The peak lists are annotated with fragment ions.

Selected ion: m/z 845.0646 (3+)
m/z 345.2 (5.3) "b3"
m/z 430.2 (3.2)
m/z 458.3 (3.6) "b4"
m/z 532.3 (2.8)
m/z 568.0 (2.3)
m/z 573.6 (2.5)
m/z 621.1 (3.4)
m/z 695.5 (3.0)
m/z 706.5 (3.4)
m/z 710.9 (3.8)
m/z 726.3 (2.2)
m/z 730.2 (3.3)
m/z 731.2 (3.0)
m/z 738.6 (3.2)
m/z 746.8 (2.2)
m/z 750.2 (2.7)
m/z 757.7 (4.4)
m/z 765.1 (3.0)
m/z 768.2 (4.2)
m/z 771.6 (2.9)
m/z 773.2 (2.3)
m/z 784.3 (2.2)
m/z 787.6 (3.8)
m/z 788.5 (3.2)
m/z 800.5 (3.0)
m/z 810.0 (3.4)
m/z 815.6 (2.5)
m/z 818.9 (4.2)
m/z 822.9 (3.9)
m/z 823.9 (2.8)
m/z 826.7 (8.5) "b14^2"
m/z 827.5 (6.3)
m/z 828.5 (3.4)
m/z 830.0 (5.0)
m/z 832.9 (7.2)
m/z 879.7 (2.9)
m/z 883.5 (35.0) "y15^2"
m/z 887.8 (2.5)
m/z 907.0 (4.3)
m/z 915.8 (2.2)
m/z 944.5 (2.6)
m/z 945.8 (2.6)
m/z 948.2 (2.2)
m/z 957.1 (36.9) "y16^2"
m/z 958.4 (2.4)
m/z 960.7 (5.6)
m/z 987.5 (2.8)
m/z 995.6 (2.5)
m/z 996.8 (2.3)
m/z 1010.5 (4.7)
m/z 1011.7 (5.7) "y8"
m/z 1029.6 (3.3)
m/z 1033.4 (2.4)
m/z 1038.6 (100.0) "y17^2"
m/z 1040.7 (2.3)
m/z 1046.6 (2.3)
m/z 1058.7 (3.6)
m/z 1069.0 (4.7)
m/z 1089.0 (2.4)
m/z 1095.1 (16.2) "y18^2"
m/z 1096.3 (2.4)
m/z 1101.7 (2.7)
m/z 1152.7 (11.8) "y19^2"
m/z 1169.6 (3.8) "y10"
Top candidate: DNDIYFPEELKSAEDQLFTMK
Reliability: 0.99
Competing matches: none
PTMs: none; Share of listed intensity explained: 57%; Bond coverage: 8 of 20; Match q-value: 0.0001; Protein: Poly(ribitol-phosphate) beta-N-acetylglucosaminyltransferase TarS (tarS, A0A0H3JPC6); Measured neutral mass: 2532.172 Da

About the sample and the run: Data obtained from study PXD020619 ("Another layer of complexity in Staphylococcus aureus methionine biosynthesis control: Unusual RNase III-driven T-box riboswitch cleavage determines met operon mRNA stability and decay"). The sample is from Staphylococcus aureus subsp. aureus str. Newman. Digestion protease: trypsin. Frag. method: CID. Fragment m/z values are accurate only to about 0.5.